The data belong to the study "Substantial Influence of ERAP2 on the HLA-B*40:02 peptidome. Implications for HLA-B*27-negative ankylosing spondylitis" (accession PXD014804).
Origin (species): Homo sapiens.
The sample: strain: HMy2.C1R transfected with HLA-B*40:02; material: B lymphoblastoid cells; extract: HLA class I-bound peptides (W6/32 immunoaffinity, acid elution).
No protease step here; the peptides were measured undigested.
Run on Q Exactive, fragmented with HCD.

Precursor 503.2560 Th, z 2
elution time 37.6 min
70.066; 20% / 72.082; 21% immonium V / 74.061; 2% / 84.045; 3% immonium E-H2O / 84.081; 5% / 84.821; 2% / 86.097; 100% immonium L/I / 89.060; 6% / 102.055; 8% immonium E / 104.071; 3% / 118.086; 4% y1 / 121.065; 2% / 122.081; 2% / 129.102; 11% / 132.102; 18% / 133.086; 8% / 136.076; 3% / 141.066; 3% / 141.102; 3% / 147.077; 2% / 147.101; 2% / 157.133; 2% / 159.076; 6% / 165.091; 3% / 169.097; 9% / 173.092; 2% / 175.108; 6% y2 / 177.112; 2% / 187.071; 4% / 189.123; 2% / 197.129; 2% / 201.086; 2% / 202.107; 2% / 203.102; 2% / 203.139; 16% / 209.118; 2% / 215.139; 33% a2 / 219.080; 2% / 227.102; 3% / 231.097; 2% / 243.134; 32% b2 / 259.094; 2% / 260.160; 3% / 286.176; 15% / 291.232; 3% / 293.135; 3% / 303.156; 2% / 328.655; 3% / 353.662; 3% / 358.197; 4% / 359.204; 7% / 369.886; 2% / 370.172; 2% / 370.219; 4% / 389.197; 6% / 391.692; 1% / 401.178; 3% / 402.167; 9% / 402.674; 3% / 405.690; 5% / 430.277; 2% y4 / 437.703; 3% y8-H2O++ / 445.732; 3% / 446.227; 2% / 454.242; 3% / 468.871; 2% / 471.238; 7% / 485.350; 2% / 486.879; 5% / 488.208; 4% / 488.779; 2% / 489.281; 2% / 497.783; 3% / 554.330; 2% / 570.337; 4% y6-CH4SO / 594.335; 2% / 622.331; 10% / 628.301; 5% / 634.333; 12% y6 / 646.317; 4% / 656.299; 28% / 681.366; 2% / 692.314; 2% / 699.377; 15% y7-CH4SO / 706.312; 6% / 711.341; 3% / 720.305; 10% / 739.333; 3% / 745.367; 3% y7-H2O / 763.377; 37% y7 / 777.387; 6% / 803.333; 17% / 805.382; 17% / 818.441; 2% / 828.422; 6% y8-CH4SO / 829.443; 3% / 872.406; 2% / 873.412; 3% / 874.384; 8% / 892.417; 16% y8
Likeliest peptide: IEEGM(ox)RVGV
Certainty: 0.99
Precursor mass error: +1.4 ppm
Explained intensity: 43%
Bond coverage: 6 of 8
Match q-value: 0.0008
Source protein: 26S proteasome regulatory subunit 7 (PSMC2, P35998)
Position in protein: 134-142
Neutral mass: 1004.497 Da